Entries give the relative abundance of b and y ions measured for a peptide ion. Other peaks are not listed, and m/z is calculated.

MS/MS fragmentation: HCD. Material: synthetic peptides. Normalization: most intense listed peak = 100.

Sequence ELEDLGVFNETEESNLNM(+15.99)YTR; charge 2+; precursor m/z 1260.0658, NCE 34
175.1190 | 100 [y_1+]
243.1339 | 69 [b_2+]
276.1666 | 39 [y_2+]
439.2299 | 79 [y_3+]
487.2035 | 75 [b_4+]
657.3090 | 32 [b_6+]
700.3083 | 36 [y_5+]
1014.4673 | 67 [y_8+]
1272.5525 | 44 [y_10+]
1373.6002 | 71 [y_11+]
1502.6428 | 31 [y_12+]
1763.7542 | 87 [y_14+]

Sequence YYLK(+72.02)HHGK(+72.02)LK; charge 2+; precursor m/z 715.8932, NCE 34
147.1128 | 49 [y_1+]
260.1969 | 40 [y_2+]
327.1339 | 98 [b_2+]
396.2298 | 13 [y_6++]
440.2180 | 15 [b_3+]
460.3130 | 12 [y_3+]
496.2878 | 30 [y_7++]
517.3344 | 68 [y_4+]
552.8298 | 43 [y_8++]
586.2984 | 37 [b_8++]
634.3615 | 33 [y_9++]
640.3341 | 11 [b_4+]
642.8404 | 16 [b_9++]
654.3933 | 96 [y_5+]
777.3930 | 20 [b_5+]
791.4523 | 100 [y_6+]
914.4519 | 14 [b_6+]
971.4734 | 11 [b_7+]
991.5684 | 51 [y_7+]
1104.6523 | 69 [y_8+]
1171.5895 | 27 [b_8+]
1267.7157 | 8 [y_9+]

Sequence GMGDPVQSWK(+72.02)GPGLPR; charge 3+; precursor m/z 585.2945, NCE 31
136.5895 | 4 [y_2++]
175.1190 | 35 [y_1+]
189.0692 | 17 [b_2+]
246.0907 | 6 [b_3+]
270.1686 | 37 [y_5++]
272.1717 | 28 [y_2+]
298.6794 | 5 [y_6++]
361.1176 | 26 [b_4+]
385.2558 | 7 [y_3+]
398.7374 | 13 [y_7++]
442.2773 | 27 [y_4+]
491.7771 | 4 [y_8++]
535.2931 | 4 [y_9++]
539.3300 | 100 [y_5+]
557.2388 | 11 [b_6+]
596.3515 | 100 [y_6+]
685.2974 | 11 [b_7+]
697.3830 | 6 [y_12++]
772.3294 | 12 [b_8+]
796.4676 | 15 [y_7+]
958.4088 | 17 [b_9+]
982.5469 | 5 [y_8+]
1069.5789 | 7 [y_9+]
1158.5248 | 2 [b_10+]
1197.6375 | 2 [y_10+]